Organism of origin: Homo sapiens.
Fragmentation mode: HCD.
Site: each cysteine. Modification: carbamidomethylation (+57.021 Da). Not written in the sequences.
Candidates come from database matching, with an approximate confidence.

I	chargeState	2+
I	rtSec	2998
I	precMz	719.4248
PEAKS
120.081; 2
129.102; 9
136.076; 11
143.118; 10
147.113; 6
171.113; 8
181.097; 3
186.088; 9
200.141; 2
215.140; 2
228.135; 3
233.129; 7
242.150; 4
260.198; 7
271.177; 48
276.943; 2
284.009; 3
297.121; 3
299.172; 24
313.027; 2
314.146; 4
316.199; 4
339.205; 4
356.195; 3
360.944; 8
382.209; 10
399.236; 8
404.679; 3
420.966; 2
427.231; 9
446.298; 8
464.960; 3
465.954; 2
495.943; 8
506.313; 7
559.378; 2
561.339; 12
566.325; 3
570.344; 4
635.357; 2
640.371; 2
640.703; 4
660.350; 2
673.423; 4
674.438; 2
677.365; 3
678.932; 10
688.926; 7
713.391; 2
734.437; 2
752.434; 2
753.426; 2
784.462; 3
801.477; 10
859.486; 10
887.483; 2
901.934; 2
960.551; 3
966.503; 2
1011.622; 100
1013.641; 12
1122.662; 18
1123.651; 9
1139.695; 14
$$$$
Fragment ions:
129.102	y1-H2O
143.118	int. GI-CO
147.113	y1
171.113	int. GI
186.088	b3
200.141	int. NL-CO
228.135	int. NL
242.150	int. IQ
260.198	y2
271.177	a4
299.172	b4
339.205	int. IQP
356.195	int. LQN
399.236	a5
427.231	b5
446.298	y4
506.313	y9²⁺
559.378	y5
561.339	y10-H2O²⁺
570.344	y10²⁺
673.423	y6
784.462	y7-NH3
801.477	y7
1011.622	y9
1122.662	y10-NH3
1139.695	y10
Potential peptides:
* AGGIQPLQNLSVLK: 0.99
Modified residues: none; Chemical formula: C64H112N18O19; Calculated monoisotopic mass: 1436.8351 Da; Explained intensity: 67%; Bonds covered: 9 of 13; Protein's organism: Homo sapiens; Observed mass: 1436.835 Da; Residues whose order the peaks leave open: A1-G3, P6-L7, S11-V12